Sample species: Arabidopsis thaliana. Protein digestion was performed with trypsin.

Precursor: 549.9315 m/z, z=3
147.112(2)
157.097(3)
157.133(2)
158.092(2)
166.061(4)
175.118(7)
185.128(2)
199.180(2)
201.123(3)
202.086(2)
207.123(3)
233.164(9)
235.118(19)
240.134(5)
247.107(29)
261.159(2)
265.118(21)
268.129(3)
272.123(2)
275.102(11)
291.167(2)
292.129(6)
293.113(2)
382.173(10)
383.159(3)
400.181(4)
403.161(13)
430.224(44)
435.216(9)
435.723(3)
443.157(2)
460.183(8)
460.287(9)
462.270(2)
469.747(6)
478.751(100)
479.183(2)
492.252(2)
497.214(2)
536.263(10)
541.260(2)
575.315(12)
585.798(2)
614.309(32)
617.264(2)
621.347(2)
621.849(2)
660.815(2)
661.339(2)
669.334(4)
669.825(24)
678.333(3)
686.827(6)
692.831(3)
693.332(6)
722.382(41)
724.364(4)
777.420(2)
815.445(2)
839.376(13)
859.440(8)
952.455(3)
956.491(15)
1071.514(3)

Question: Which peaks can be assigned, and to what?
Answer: 157.097 [int. GV], 157.133 [int. IA-CO], 158.092 [y1-NH3+], 175.118 [y1+], 185.128 [int. IA], 207.123 [int. PH-CO], 235.118 [int. PH], 265.118 [a2+], 272.123 [int. GVD], 275.102 [b2-H2O+], 292.129 [int. YQ], 293.113 [b2+], 400.181 [int. QGVD], 403.161 [b3-H2O+], 430.224 [y7++], 460.183 [b4-H2O+], 460.287 [y4+], 469.747 [y8-H2O++], 478.751 [y8++], 497.214 [int. DPHF], 536.263 [y9++], 575.315 [y5+], 585.798 [y10++], 614.309 [y11++], 669.334 [y12-H2O++], 669.825 [y12-NH3++], 678.333 [y12++], 722.382 [y6+], 859.440 [y7+], 956.491 [y8+], 1071.514 [y9+]

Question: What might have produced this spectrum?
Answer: EYQGVDPHFDTIAR
Match confidence: high, 99%

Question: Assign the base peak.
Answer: The peak at m/z 478.751 belongs to y8++, i.e. the last 8 residues (PHFDTIAR), charge 2+.

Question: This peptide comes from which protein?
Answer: AUGMIN subunit 4 (AUG4, Q8GYM3), residues 383 to 396; number of other genes with the same peptide: 3.

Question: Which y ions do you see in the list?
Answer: y1, y4, y5, y6, y7, y8, y9, y10, y11 and y12.

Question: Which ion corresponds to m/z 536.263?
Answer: That's y9++ at m/z 536.263, in other words the last 9 residues (DPHFDTIAR), charge 2+.